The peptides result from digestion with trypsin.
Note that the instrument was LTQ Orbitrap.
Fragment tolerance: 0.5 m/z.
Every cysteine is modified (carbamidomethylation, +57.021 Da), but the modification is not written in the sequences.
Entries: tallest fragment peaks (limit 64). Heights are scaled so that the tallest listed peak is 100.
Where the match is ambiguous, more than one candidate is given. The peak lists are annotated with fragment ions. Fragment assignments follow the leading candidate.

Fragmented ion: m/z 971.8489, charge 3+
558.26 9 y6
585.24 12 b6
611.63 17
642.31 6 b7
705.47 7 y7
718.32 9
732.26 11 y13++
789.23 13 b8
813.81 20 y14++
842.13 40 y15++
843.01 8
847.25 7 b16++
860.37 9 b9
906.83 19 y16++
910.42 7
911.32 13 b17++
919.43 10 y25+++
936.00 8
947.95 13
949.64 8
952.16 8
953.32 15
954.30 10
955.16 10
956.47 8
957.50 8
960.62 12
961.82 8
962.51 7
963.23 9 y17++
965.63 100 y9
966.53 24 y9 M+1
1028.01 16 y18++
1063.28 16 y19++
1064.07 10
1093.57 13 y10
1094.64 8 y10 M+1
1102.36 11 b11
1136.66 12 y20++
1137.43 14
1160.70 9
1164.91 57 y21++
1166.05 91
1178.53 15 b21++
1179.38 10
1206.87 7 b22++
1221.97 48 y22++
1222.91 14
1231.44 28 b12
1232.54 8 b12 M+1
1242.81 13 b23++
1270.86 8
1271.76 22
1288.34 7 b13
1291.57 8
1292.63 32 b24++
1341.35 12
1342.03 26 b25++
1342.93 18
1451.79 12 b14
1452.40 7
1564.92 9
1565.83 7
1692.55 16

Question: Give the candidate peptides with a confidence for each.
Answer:
* ASDVVLGFAELEGYLQKQPYFGAVVGR - confident, 99%

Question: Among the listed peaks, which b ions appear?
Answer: b6, b7, b8, b9, b11, b12, b13, b14, b16, b17, b21, b22, b23, b24 and b25.